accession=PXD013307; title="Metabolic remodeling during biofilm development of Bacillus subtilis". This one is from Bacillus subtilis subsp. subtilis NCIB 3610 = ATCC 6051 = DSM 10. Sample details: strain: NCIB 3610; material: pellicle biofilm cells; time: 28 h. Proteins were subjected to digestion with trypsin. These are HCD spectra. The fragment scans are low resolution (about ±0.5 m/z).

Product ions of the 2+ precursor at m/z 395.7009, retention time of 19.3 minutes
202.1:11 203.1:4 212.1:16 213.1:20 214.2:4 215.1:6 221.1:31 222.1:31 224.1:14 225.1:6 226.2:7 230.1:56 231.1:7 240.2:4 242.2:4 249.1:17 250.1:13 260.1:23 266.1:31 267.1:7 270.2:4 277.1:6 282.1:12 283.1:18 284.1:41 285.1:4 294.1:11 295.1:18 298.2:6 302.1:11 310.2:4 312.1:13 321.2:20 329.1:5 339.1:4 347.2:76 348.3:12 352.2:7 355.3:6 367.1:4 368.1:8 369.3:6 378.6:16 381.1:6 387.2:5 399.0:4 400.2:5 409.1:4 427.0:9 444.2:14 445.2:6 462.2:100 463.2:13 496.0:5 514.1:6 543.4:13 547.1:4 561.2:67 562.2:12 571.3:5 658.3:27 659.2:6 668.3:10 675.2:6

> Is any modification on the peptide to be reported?
The answer is no.

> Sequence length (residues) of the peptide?
Number of residues: 7.

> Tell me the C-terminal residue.
Residue: lysine (K).

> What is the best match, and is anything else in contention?
DNVDSLK
P(correct): 99%

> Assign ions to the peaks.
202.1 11 a2
203.1 4 n/a
212.1 16 b2-H2O
213.1 20 b2-NH3
214.2 4 n/a
215.1 6 n/a
221.1 31 n/a
222.1 31 n/a
224.1 14 n/a
225.1 6 n/a
226.2 7 n/a
230.1 56 b2
231.1 7 n/a
240.2 4 n/a
242.2 4 y2-H2O
249.1 17 n/a
250.1 13 n/a
260.1 23 y2
266.1 31 n/a
267.1 7 n/a
270.2 4 n/a
277.1 6 n/a
282.1 12 n/a
283.1 18 n/a
284.1 41 n/a
285.1 4 n/a
294.1 11 n/a
295.1 18 n/a
298.2 6 n/a
302.1 11 n/a
310.2 4 n/a
312.1 13 b3-NH3
321.2 20 n/a
329.1 5 n/a
339.1 4 n/a
347.2 76 y3
348.3 12 n/a
352.2 7 n/a
355.3 6 n/a
367.1 4 n/a
368.1 8 n/a
369.3 6 n/a
378.6 16 n/a
381.1 6 n/a
387.2 5 n/a
399.0 4 n/a
400.2 5 n/a
409.1 4 n/a
427.0 9 n/a
444.2 14 b4
445.2 6 n/a
462.2 100 y4
463.2 13 y4 13C
496.0 5 n/a
514.1 6 b5-NH3
543.4 13 n/a
547.1 4 n/a
561.2 67 y5
562.2 12 y5 13C
571.3 5 n/a
658.3 27 y6-NH3
659.2 6 y6-NH3 13C
668.3 10 n/a
675.2 6 n/a

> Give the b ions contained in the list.
b2 and b4.